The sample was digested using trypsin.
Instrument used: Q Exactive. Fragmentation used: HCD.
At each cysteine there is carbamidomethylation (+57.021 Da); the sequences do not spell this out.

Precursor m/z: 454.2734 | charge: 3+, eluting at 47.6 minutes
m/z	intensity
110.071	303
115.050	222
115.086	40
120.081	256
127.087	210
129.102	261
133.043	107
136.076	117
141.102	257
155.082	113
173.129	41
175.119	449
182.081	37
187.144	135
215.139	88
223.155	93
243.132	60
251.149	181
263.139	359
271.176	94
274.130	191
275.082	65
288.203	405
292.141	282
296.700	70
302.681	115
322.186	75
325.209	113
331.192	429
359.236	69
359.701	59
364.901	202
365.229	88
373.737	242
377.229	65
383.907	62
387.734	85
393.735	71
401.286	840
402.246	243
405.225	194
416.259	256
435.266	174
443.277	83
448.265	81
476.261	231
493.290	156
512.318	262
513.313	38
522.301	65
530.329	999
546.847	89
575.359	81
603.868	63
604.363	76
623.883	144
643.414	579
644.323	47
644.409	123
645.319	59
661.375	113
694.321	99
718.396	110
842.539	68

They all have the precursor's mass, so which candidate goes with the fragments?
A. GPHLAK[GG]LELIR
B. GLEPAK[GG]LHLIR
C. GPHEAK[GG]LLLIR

Answer: A
b and y ions matched in the spectrum: 13 for A, 3 for B and 6 for C.

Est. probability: 0.99
Matched peaks: 110.071 is imm(H) | 127.087 is a2 | 155.082 is b2 | 175.119 is y1 | 215.139 is internal LE-CO | 223.155 is internal HL-CO | 243.132 is internal LE | 251.149 is internal HL | 271.176 is y2-NH3 | 274.130 is b3-H2O | 288.203 is y2 | 292.141 is b3 | 322.186 is internal HLA | 359.701 is b6++ | 377.229 is a4 | 401.286 is y3 | 405.225 is b4 | 435.266 is y10+++ | 443.277 is y6++ | 448.265 is precursor-H2O+++ | 476.261 is b5 | 512.318 is y4-H2O | 530.329 is y4 | 603.868 is y9++ | 643.414 is y5 | 661.375 is internal PHLAK[GG] | 718.396 is b6